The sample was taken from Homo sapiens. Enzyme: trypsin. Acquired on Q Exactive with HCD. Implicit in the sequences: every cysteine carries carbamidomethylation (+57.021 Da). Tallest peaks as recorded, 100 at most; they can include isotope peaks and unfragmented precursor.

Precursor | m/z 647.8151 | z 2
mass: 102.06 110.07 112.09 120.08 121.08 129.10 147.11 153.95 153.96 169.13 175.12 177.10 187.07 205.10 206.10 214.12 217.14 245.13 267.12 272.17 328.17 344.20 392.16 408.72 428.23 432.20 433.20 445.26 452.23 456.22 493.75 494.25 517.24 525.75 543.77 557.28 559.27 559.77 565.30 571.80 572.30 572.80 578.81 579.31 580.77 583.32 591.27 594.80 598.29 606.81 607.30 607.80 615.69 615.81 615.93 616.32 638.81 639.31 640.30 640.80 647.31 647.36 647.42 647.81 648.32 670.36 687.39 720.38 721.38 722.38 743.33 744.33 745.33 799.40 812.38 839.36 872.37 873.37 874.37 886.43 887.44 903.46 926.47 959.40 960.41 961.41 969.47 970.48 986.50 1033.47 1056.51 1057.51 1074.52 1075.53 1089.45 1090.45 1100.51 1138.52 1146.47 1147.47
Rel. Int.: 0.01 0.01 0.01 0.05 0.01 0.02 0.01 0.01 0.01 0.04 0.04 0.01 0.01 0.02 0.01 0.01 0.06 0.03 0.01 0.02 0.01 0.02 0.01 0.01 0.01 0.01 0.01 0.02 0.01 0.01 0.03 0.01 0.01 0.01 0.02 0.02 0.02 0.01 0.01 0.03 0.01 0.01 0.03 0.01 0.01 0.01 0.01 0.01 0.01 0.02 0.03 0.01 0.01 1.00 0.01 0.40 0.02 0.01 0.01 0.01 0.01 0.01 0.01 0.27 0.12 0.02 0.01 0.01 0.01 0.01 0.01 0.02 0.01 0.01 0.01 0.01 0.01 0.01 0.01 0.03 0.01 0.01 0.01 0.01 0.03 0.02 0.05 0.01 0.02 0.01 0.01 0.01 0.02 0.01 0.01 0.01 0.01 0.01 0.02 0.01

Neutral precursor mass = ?
The calculation (m/z − 1.00728) × 2 returns 1293.616 Da.

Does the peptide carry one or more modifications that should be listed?
Yes, the peptide bears oxidation on M3.

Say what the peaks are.
175.12: y1, 445.26: y3, 687.39: y5, 344.20: y5^2+, 408.72: y6^2+, 903.46: y7, 452.23: y7^2+, 525.75: y8^2+, 591.27: y9^2+, 245.13: b2, 392.16: b3, 428.23: y3-NH3, 557.28: y4-NH3, 670.36: y5-NH3, 799.40: y6-NH3, 886.43: y7-NH3, 986.50: y8-CH4SO, 1033.47: y8-NH3, 493.75: y8-CH4SO^2+, 517.24: y8-NH3^2+, 559.27: y9-CH4SO^2+, 328.17: b3-CH4SO, 1056.51: b9-CH4SO, 217.14: a2, 615.81: parent-CH4SO^2+, 638.81: parent-H2O^2+, 647.81: parent^2+, 102.06: imm(E), 112.09: imm(R-NH3), 494.25: y8-CH4SO^2+ 13C, 559.77: y9-CH4SO^2+ 13C, 616.32: parent-CH4SO^2+ 13C, 639.31: parent-H2O^2+ 13C, 648.32: parent^2+ 13C, 887.44: y7-NH3 13C, 1057.51: b9-CH4SO 13C

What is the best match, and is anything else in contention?
LMM[Oxidation]SELENRR
Confidence: 0.99

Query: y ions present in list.
y1, y3, y5, y6, y7, y8 and y9.

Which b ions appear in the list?
b2 and b3.

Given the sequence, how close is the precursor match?
Theoretical m/z 647.8157; mass error -1.0 ppm.

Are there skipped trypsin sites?
1 in total, after R9.